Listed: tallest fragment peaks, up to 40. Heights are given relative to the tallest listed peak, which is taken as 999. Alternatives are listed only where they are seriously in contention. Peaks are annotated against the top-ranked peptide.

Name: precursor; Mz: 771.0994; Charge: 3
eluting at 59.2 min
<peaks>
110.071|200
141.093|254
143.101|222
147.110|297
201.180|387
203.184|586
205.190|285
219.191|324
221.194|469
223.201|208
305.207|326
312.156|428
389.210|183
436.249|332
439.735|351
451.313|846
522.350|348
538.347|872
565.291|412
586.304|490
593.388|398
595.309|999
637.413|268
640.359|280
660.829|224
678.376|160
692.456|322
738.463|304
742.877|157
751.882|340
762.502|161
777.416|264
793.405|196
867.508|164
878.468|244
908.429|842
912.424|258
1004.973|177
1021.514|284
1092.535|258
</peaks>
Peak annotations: [(451.313, "y1"), (522.350, "y2"), (593.388, "y3"), (692.456, "y4"), (640.359, "b3"), (777.416, "b4"), (389.210, "b4 2+"), (878.468, "b5"), (439.735, "b5 2+"), (595.309, "b8 2+"), (660.829, "b9 2+"), (586.304, "b8-H2O 2+"), (751.882, "b11-H2O 2+"), (312.156, "internal PVD"), (110.071, "imm(H)")]
First choice: [iTRAQ8plex]-TSFHTPVDMLSVVAAK[iTRAQ8plex], 99%
Modified residues: an iTRAQ 8-plex tag on the N-terminus and an iTRAQ 8-plex tag on K16 | Molecular formula: C90[13C]14H171N25[15N]2O29S | Explained intensity: 42% | Cleavages seen: 9 of 15 | Precursor neutral mass: 2310.276 Da | Residues the ladder does not order: T1-F3, P6-D8, L10-V12
Looks chimeric with: [iTRAQ8plex]-MEIDDLASNM[Oxidation]ETVSK[iTRAQ8plex], 3+, precursor 769.73. Ions: y2 538.347, b2 565.291, y3 637.413, b3 678.376, y4 738.463, b4 793.405, y5 867.508, b5 908.429, b6 1021.514

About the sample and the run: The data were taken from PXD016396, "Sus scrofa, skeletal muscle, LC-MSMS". The biological material was derived from Sus scrofa domesticus. The sample: run type: fraction series; strain: Duroc x Landrace x Large White crossbred; material: longissimus dorsi skeletal muscle; multiplexed diets: control (1.31% lysine), lysine deficiency (0.83% lysine), lysine rescue, pooled reference; fraction: 10. Digestion of the proteins employed trypsin. Fragment spectra were generated by HCD and measured on Orbitrap Fusion.